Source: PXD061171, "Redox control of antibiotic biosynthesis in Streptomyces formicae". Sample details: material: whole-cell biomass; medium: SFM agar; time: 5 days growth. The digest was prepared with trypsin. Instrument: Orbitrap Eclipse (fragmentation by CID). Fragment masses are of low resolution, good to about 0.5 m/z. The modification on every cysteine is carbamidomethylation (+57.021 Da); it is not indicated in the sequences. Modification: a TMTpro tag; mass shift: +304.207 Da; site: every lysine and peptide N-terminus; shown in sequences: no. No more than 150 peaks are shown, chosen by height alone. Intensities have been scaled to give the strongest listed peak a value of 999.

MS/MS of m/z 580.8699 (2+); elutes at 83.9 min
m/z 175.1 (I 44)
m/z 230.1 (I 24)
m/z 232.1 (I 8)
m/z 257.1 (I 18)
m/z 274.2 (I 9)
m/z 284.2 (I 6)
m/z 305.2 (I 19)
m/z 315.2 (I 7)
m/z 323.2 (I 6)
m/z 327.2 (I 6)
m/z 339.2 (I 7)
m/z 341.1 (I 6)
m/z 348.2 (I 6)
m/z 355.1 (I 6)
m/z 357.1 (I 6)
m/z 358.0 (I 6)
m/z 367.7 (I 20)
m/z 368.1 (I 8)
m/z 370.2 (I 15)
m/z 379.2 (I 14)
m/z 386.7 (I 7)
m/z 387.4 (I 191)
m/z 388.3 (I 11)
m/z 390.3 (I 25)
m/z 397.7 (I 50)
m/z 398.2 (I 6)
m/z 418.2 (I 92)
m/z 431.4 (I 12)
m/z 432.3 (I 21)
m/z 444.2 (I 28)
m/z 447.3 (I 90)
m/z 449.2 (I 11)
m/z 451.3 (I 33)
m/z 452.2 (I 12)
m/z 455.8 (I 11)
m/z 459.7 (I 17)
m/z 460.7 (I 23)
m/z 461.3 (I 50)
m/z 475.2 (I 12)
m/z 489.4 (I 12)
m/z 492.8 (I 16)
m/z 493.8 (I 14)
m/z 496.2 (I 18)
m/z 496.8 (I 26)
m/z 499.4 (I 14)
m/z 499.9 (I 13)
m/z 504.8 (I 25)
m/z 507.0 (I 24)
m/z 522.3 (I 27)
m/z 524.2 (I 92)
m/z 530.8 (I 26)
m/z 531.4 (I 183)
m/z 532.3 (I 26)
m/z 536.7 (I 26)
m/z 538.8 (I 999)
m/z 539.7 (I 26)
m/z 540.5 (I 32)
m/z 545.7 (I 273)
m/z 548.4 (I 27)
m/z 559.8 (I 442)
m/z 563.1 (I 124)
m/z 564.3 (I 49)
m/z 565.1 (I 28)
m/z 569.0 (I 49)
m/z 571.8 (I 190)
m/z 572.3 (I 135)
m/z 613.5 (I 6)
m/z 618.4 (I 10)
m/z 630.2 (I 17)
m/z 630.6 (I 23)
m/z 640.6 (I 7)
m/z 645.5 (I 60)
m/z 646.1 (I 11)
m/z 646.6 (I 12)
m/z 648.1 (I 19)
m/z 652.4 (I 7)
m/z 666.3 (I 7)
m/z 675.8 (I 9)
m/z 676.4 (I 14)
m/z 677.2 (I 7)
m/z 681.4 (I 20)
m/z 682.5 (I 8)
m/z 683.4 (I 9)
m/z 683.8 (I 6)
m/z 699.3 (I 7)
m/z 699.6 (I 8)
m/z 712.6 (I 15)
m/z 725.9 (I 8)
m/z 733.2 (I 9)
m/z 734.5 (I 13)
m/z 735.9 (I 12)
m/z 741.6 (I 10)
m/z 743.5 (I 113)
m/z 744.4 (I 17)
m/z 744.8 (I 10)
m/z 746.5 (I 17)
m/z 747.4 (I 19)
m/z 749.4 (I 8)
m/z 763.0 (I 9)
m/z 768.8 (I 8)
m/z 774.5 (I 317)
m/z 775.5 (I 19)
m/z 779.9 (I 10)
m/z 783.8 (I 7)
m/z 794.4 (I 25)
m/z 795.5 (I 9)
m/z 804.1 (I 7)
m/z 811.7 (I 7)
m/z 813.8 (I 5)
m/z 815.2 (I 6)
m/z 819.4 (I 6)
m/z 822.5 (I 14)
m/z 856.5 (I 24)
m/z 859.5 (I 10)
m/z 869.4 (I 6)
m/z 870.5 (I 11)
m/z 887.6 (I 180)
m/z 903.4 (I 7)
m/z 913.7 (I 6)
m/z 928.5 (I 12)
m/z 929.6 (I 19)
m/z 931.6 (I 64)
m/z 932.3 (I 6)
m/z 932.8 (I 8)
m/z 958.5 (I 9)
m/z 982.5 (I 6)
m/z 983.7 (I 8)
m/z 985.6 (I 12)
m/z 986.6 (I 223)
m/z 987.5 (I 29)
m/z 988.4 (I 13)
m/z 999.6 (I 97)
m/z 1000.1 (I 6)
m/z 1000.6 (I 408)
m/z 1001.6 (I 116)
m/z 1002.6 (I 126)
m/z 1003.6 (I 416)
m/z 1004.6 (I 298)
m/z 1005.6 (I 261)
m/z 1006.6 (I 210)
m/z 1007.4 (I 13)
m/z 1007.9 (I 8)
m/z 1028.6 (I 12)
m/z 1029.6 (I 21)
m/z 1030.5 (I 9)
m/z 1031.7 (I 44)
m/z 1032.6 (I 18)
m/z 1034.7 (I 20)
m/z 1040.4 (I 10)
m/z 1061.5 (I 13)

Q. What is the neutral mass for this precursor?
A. First m/z − 1.00728, then × 2: 1159.725 Da.

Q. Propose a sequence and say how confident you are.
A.
#1 LLNELVR (confidence 0.99)

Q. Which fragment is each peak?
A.
175.1  y_1
387.4  y_3
743.5  y_6
418.2  b_1
531.4  b_2
645.5  b_3
774.5  b_4
887.6  b_5
986.6  b_6
390.3  a_1
571.8  precursor-H2O²⁺
388.3  y_3+i
532.3  b_2+i
744.4  y_6+i
775.5  b_4+i
987.5  b_6+i

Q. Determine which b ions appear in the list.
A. b1, b2, b3, b4, b5 and b6.

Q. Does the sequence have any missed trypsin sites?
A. None.

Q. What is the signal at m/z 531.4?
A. m/z 531.4 is assigned as b_2, that is, the first 2 residues (LL), charge 1+.